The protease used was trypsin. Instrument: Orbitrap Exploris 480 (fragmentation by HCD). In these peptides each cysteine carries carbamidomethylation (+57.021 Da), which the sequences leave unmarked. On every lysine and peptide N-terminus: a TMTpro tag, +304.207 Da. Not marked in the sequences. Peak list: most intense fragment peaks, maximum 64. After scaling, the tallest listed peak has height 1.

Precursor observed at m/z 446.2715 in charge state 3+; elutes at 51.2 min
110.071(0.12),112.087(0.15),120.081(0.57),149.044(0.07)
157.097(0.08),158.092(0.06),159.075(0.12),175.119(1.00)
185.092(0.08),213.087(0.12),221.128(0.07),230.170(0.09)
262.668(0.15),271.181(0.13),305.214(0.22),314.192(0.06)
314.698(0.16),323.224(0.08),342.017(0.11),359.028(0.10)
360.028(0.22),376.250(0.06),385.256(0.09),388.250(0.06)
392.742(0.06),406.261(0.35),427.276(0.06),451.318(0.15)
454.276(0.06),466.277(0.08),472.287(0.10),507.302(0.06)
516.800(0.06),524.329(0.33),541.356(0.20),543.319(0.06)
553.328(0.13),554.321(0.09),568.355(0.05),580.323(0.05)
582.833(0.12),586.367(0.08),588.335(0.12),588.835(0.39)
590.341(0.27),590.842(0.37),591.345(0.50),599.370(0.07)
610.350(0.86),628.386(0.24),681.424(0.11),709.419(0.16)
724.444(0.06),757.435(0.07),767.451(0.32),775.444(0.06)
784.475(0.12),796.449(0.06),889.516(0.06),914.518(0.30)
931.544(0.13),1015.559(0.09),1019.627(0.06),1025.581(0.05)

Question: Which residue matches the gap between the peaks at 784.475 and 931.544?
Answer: Measured gap 147.069 versus residue mass 147.068: a match to phenylalanine (F).

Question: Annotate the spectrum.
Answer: 175.119: y1+ +R; 541.356: y4+ +PLR; 271.181: y4++; 628.386: y5+ +S; 314.698: y5++; 784.475: y7+ +GV; 392.742: y7++; 931.544: y8+ +F; 466.277: y8++; 406.261: b1+ +T; 553.328: b2+ +F; 610.350: b3+ +G; 709.419: b4+ +V; 796.449: b5+ +S; 158.092: y1-NH3+; 314.192: y2-NH3+; 427.276: y3-NH3+; 524.329: y4-NH3+; 262.668: y4-NH3++; 767.451: y7-NH3+; 914.518: y8-NH3+; 681.424: a4+; 157.097: internal GV; 185.092: internal SP; 454.276: internal SPLR; 112.087: imm R-NH3; 120.081: imm F; 305.214: intact tag

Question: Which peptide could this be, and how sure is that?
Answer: TFGVSPLRR - 0.99

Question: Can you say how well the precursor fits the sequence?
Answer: Calculation gives m/z 446.2722, hence an error of -1.6 ppm.

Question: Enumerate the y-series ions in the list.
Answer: y1, y4, y5, y7 and y8.

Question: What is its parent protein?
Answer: Protein KPLCE (KPLCE, Q5T750), residues 177 to 185.